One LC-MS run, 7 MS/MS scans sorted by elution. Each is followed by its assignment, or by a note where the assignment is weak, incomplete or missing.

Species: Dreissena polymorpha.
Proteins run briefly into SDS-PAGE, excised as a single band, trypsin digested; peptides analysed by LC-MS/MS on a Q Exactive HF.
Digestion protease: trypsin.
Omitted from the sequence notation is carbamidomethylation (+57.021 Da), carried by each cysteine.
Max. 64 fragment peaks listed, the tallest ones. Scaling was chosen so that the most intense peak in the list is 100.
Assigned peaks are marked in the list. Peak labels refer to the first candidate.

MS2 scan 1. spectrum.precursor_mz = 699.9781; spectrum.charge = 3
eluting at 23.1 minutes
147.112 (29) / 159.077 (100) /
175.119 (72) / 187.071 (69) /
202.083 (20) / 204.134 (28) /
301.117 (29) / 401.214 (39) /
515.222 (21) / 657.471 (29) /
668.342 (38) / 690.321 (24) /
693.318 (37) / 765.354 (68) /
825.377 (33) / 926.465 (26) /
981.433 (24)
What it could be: unassigned

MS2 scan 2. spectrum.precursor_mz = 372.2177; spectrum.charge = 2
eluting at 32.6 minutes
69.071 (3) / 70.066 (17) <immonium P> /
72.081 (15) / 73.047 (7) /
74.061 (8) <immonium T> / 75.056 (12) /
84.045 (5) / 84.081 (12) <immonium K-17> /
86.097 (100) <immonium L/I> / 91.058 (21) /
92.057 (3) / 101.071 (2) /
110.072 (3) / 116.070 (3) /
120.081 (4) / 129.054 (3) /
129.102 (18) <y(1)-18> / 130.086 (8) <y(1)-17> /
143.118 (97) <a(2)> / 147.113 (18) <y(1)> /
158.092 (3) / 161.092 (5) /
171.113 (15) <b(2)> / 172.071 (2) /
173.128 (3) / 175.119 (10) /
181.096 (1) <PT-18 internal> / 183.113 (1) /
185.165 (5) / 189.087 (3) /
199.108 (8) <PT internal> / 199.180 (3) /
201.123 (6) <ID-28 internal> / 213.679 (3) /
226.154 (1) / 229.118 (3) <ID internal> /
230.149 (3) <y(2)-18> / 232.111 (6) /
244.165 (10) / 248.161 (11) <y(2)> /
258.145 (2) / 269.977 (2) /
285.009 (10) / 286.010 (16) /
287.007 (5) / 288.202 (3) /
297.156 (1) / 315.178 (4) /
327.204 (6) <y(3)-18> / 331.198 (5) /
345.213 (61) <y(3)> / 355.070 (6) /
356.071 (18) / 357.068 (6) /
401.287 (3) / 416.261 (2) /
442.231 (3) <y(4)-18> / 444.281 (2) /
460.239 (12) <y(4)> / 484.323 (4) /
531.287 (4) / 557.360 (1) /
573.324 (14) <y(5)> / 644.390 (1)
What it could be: {"GIIDPTK": "high"}
Precursor error: -2.2 ppm; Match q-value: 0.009; Protein's organism: Dreissena polymorpha

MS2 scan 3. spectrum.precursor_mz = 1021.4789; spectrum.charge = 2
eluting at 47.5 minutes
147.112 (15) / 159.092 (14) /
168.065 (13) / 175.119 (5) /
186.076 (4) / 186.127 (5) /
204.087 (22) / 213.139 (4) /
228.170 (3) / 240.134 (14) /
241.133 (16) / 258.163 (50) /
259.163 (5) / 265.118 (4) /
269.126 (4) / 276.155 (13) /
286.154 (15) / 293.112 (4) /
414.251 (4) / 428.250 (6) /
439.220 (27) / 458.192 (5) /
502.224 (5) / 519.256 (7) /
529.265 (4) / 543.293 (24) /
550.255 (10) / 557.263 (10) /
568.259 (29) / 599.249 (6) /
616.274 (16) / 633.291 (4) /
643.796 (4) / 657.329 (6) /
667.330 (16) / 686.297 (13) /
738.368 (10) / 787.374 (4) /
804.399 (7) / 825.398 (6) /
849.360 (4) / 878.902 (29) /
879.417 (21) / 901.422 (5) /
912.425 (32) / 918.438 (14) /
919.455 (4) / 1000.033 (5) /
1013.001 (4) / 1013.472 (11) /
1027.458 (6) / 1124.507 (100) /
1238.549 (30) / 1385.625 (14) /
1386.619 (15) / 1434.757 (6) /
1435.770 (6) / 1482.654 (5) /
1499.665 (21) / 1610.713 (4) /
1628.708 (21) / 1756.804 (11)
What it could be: none found

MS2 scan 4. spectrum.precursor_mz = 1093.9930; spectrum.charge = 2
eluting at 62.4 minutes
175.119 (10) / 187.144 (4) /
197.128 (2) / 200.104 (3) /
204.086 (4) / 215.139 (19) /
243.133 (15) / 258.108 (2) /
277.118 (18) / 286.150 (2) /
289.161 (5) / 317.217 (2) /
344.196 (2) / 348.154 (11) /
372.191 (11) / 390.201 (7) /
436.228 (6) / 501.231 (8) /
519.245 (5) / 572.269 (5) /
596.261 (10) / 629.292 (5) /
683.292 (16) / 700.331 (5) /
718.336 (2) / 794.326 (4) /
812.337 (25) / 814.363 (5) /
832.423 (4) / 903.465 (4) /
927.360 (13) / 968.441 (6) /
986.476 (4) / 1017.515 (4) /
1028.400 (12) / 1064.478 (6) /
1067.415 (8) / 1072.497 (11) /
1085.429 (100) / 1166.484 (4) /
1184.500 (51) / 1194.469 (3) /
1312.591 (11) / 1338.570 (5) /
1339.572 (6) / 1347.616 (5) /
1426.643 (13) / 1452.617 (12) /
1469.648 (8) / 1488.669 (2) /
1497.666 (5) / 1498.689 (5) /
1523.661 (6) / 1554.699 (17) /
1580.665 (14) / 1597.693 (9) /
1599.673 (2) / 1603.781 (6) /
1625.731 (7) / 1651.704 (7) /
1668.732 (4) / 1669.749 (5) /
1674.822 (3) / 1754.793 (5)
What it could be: no reliable match

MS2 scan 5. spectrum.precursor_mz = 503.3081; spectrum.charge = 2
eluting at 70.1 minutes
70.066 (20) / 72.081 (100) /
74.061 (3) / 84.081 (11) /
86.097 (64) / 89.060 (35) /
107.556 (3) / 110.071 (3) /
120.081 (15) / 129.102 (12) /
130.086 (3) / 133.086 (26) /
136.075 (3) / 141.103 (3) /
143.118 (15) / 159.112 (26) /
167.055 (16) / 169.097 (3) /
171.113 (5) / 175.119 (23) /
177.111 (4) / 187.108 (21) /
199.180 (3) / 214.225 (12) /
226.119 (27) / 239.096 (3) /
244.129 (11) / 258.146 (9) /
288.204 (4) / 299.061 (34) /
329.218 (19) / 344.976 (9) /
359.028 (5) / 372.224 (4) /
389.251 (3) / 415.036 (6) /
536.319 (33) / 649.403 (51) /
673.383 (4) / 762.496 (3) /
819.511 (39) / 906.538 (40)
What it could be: not identified

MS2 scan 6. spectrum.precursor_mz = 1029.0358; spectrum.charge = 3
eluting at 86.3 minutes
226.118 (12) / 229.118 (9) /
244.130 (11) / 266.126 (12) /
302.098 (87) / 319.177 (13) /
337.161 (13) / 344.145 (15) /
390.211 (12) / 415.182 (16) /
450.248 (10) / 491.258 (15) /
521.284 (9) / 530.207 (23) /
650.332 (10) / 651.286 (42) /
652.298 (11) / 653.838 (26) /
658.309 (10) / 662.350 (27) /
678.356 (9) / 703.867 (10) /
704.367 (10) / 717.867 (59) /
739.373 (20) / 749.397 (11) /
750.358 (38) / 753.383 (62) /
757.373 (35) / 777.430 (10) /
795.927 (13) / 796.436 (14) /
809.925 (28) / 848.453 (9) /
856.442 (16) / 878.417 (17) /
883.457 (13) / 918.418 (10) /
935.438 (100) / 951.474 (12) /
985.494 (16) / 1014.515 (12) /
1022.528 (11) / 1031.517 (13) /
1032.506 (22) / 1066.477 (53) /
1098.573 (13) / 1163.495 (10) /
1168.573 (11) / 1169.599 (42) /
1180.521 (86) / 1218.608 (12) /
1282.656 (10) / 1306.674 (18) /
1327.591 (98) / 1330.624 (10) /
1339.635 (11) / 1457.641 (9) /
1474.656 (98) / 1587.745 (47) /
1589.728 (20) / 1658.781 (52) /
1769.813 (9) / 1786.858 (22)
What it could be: no confident match

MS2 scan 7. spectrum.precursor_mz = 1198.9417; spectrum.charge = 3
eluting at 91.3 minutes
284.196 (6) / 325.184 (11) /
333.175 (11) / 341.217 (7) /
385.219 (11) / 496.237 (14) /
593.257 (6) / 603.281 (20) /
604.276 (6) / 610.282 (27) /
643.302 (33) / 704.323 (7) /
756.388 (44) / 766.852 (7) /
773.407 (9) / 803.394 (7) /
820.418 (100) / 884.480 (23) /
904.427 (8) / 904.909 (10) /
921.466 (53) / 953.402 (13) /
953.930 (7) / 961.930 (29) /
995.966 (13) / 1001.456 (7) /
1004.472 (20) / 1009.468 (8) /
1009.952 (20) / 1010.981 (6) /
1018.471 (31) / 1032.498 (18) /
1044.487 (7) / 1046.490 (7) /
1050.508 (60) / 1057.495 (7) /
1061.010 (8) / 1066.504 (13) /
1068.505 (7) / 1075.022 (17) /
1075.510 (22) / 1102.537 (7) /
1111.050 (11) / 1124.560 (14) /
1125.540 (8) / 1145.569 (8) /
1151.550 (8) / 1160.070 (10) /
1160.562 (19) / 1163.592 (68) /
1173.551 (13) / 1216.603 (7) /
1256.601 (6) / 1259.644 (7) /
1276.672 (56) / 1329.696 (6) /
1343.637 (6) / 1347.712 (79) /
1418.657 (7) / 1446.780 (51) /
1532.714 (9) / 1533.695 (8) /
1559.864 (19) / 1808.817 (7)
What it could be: unidentified